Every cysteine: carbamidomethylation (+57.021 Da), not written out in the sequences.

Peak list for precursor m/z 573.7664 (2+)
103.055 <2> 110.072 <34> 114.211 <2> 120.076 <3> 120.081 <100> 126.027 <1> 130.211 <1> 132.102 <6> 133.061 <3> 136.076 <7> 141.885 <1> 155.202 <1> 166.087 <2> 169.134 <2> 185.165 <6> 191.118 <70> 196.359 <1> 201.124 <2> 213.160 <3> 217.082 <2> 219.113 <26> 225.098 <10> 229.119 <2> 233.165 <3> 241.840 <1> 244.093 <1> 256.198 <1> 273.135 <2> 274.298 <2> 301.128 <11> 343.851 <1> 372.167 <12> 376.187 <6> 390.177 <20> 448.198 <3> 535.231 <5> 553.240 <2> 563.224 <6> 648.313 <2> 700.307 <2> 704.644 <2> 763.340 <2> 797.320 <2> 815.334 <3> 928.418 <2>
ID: AFLDFYHSF
Match confidence: confident, 99%
Other contenders: nothing close
Modified residues: none; Chemical formula: C58H71N11O14; Precursor mass error: +0.0 ppm; Intensity explained: 87%; Cleavages seen: 6 of 8; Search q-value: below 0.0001; Organism: Homo sapiens; Specificity: one end was not made by the enzyme; Residues whose order the peaks leave open: A1-F2, H7-S8
Peak identities:
ion	m/z
imm(F)	120.081
a(2)	191.118
imm(H)	110.072
b(2)	219.113
y(3)	390.177
y(3)-H2O	372.167
internal YH	301.128
internal HS	225.098
imm(Y)	136.076
internal DFYH	563.224
internal FLD	376.187
y(4)-H2O	535.231
internal FYH	448.198
y(6)	815.334
internal YH-CO	273.135
y(4)	553.240
y(5)	700.307
internal LD	229.119
y(6)-H2O	797.320
y(7)	928.418
y(1)	166.087
internal LD-CO	201.124

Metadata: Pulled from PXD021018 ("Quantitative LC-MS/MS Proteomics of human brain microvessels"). Derived from Homo sapiens. Recorded for this sample: material: brain microvessels; extract: tryptic peptides (FASP). Protein digestion was performed with trypsin. Instrument and fragmentation method: Q Exactive HF, HCD.